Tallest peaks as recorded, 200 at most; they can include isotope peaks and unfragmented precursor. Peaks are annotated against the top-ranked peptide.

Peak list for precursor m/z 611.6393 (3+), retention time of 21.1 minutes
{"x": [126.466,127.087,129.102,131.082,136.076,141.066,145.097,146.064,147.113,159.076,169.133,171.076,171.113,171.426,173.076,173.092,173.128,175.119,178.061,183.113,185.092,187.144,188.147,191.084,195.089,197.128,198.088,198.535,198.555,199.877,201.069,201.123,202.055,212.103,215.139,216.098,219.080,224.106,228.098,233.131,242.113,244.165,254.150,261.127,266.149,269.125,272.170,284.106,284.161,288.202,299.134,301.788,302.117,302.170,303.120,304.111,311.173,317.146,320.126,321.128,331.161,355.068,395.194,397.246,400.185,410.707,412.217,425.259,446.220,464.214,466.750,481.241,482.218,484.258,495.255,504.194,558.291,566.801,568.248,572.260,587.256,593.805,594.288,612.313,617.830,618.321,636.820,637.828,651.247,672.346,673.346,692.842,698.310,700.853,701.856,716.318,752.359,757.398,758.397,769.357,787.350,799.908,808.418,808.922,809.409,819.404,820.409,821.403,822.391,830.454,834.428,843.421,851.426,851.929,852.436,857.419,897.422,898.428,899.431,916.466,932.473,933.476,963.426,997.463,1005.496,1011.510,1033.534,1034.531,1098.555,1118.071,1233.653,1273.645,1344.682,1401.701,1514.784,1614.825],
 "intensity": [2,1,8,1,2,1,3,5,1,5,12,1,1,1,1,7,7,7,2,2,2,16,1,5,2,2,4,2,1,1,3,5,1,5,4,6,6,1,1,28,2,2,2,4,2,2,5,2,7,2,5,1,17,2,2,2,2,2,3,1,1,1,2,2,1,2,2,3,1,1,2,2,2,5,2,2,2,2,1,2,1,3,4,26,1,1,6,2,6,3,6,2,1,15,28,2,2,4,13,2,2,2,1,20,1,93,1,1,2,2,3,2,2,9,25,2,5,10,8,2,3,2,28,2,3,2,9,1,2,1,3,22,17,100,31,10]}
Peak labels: 175.12 y1, 272.17 y2, 636.82 y12++, 672.35 y13++, 700.85 y14++, 757.40 y15++, 1614.83 y16, 851.43 y17++, 219.08 b2, 320.13 b3, 897.42 y8-NH3, 201.07 b2-H2O, 302.12 b3-H2O, 191.08 a2, 303.12 b3-H2O 13C, 321.13 b3 13C
Peptide call: MSTLGASASISGNNNRPR (prob. 90%)
Formula: C72H125N27O27S; Error: +0.1 ppm; Explained intensity: 11%; Backbone bonds with an ion: 8 of 17; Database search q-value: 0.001; Protein's organism: Sordaria macrospora; Precursor neutral mass: 1831.896 Da; Residues the ladder does not order: S7-R16

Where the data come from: The sample was prepared from Sordaria macrospora. Conditions of this sample: strain: R19027 (wild type); genotype: wild type; genome: PRJNA391581; material: mycelium; time: 7 days; medium: BMM liquid medium; method: trypsin digestion, pH 8. The protease used was trypsin.